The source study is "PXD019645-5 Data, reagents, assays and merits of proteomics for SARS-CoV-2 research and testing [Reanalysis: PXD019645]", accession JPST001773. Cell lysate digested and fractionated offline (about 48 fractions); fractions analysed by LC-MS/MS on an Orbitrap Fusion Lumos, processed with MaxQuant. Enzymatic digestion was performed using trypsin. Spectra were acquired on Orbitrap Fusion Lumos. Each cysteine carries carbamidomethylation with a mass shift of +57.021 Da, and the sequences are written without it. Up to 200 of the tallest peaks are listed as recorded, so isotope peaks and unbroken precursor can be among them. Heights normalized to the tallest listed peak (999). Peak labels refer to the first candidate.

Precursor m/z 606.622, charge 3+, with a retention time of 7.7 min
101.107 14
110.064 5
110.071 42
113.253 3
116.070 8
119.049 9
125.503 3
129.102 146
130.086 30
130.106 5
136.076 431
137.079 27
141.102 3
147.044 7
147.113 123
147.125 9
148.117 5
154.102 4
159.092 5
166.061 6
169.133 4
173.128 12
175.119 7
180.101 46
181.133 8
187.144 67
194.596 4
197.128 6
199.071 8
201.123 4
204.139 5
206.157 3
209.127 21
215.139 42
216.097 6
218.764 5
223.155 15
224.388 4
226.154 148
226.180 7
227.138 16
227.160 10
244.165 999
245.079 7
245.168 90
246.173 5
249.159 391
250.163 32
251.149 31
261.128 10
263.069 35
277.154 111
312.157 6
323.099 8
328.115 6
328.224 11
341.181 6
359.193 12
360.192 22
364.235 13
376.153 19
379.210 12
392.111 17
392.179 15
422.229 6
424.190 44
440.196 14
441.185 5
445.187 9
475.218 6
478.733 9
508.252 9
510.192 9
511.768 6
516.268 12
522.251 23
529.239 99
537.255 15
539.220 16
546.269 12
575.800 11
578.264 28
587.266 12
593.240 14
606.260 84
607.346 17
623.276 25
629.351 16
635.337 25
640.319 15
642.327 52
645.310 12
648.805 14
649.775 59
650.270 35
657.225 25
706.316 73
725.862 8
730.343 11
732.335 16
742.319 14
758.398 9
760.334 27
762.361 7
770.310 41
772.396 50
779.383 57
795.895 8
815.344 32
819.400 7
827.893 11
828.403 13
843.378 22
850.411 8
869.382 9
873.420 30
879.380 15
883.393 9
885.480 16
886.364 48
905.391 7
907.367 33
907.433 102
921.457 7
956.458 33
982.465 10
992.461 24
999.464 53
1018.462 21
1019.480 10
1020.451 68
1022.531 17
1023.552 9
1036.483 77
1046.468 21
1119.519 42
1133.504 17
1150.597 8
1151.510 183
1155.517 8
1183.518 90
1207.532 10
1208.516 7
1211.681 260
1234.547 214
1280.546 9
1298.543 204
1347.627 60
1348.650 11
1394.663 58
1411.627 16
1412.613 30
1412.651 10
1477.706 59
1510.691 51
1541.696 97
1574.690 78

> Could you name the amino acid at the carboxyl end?
Lysine, symbol K.

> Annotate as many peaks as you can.
244.17 y2, 136.08 imm Y, 249.16 a2, 226.15 y2-18, 129.10 y1-18, 147.11 y1, 277.15 b2, 529.24 internal HIYD, 1541.70 y13, 1183.52 b10, 245.17 y2 isotope, 1574.69 b13, 1477.71 y13-64, 1394.66 y12, 1510.69 b13-64, 772.40 y6, 180.10 y3^2+, 424.19 b3, 1119.52 b10-64, 110.07 imm H, 263.07 internal M[+15.9949]D, 250.16 a2 isotope, 251.15 internal HL, 130.09 y1-17, 137.08 imm Y isotope, 635.34 y5, 522.25 y4, 360.19 b3-64, 1046.47 b9, 1018.46 a9, 376.15 internal LM[+15.9949]D, 392.11 internal M[+15.9949]DE, 1022.53 y8, 539.22 b4, 227.14 y2-17, 885.48 y7, 392.18 internal IYD, 223.16 internal HL-28, 640.32 y11^2+, 648.81 b11^2+, 101.11 imm K, 364.24 internal LHI, 379.21 internal GAHL, 359.19 y3, 575.80 y10^2+, 730.34 b12^2+, 827.89 y14^2+, 261.13 internal LM[+15.9949], 227.16 y2-18 isotope, 982.47 b9-64, 869.38 b8-64, 1155.52 a10, 1150.60 y10, 795.90 y14-64^2+, 762.36 y13-18^2+, 341.18 y3-18, 511.77 y8^2+, 475.22 b4-64, 148.12 y1 isotope, 130.11 y1-18 isotope, 246.17 y2 2nd isotope

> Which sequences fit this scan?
{"YLM[+15.9949]DEGAHLHIYDPK": "99%"}

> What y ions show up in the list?
y1, y2, y3, y4, y5, y6, y7, y8, y10, y11, y12, y13 and y14.

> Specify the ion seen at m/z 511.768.
It is y8^2+ at m/z 511.768: the last 8 residues (HLHIYDPK), charge 2+.